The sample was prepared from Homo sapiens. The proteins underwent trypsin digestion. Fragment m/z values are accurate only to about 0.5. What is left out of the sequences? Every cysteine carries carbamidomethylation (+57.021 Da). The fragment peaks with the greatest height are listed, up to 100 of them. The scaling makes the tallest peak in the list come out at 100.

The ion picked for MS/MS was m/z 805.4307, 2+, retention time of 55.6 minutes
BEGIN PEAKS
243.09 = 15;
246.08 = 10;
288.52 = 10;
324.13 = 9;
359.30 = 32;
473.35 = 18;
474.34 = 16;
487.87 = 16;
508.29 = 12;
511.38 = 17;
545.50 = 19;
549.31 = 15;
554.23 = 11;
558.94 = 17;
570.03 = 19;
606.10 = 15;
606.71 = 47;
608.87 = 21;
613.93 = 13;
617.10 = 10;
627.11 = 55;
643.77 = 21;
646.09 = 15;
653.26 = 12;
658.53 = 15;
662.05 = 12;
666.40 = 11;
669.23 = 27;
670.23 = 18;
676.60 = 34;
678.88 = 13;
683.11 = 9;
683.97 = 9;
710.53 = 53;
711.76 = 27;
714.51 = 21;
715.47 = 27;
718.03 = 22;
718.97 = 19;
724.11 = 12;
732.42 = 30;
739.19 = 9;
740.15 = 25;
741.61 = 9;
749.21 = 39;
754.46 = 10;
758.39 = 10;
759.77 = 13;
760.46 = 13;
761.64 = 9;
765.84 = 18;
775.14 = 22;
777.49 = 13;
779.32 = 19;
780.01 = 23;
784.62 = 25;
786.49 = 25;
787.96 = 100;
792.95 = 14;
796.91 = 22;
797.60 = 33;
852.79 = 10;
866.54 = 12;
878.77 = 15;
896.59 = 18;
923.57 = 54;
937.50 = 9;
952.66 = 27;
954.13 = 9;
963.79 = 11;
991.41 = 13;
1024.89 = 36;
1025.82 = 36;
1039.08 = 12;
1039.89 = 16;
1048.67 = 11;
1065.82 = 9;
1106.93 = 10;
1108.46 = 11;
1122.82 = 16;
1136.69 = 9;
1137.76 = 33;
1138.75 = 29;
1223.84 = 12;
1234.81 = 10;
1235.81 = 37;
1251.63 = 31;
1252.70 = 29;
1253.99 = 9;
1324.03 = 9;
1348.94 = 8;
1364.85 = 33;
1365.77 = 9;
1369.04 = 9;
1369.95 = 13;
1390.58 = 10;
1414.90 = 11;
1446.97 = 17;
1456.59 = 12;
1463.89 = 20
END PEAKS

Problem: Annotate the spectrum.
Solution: 243.09 b2; 246.08 y2; 359.30 y3; 474.34 y4; 545.50 y5; 627.11 y11++; 658.53 y6; 669.23 b6-H2O; 786.49 y7; 923.57 y8; 1024.89 y9; 1136.69 b10; 1137.76 y10; 1138.75 y10 13C; 1251.63 b11; 1364.85 b12; 1365.77 b12 13C; 1463.89 b13

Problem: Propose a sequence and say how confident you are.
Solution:
1. NQDDLTHKLADIVK: confident